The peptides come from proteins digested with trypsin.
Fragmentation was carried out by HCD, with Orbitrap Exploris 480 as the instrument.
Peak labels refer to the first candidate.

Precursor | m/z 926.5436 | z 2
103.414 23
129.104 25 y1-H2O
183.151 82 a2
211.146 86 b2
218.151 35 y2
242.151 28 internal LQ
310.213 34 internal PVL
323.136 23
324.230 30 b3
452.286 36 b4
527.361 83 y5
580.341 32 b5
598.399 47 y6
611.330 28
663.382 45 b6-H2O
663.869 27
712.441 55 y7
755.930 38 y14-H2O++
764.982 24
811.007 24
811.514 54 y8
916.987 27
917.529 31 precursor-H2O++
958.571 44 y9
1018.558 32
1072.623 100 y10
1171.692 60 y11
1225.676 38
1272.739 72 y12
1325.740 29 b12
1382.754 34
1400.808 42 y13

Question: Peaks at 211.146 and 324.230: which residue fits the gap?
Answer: The step is 113.084; leucine or isoleucine (L/I) has residue mass 113.084 and matches it.

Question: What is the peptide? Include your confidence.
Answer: PILQQTVNFVNAPVLAK (near certain)

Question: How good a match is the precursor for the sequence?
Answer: The m/z calculates to 926.5382, so the error is +5.8 ppm.